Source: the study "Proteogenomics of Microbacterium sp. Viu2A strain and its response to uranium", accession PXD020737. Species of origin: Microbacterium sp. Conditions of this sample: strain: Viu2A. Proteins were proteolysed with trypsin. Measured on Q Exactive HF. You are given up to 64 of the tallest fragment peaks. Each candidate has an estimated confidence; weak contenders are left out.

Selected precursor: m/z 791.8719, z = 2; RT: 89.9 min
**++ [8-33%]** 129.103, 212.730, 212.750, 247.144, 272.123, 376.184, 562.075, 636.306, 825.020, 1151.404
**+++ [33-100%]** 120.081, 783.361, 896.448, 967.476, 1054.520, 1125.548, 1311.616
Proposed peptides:
1) DGVDAASALFSESTGR [90%]
Mods: none; Precursor mass error: +1.4 ppm; Bond coverage: 7 of 15; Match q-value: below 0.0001; Stretches of unproven order: D1-V3, D4-A5, S11-R16
Labelled peaks: 636.31 y6, 783.36 y7, 896.45 y8, 967.48 y9, 1054.52 y10, 1125.55 y11, 1311.62 y13, 272.12 b3, 120.08 imm F